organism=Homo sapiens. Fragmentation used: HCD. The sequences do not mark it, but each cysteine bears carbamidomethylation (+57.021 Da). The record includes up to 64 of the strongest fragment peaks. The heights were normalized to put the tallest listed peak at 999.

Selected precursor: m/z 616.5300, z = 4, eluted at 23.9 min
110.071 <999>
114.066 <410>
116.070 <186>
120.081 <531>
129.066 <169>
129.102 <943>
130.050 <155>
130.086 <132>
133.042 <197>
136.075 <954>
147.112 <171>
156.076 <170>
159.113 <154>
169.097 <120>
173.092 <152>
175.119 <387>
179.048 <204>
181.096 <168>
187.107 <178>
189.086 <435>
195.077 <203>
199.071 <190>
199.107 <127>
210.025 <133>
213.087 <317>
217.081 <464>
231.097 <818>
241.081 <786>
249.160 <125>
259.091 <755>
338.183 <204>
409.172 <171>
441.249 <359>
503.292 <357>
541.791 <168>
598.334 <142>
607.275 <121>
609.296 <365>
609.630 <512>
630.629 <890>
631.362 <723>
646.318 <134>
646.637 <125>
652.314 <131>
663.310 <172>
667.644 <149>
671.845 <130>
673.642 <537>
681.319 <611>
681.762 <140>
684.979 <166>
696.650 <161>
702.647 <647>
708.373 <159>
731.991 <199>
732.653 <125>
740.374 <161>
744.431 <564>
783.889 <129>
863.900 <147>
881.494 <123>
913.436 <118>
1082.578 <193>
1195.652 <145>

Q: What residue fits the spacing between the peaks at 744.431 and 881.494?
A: The distance between the peaks is 137.063, which fits the residue mass of histidine (H), 137.059.

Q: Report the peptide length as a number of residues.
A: Number of residues: 21.

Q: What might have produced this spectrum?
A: EEVSEYCSHM[+15.9949]IGSGHLQSLQR
How sure: 99%

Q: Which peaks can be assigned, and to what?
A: imm. H (110.071), imm. C(cam) (133.042), imm. Y (136.075), VS-CO internal (159.113), VS-H2O internal (169.097), y1 (175.119), VS internal (187.107), SE-CO internal (189.086), SE-H2O internal (199.071), SE internal (217.081), a2 (231.097), b2-H2O (241.081), b2 (259.091), y7++ (441.249), y4 (503.292), y10++ (541.791), y11++ (598.334), y16+++ (630.629), y12++ (671.845), y17+++ (673.642), y18+++ (702.647), y13-CH4SO++ (708.373), y13++ (740.374), y6 (744.431), y14++ (783.889), y15++ (863.900), y7 (881.494), y10 (1082.578), y11 (1195.652)

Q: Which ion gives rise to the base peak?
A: The signal at m/z 110.071 is annotated imm. H: the immonium ion of histidine.

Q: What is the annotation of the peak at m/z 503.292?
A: The peak at m/z 503.292 is assigned to y4, which represents the last 4 residues (SLQR), charge 1+.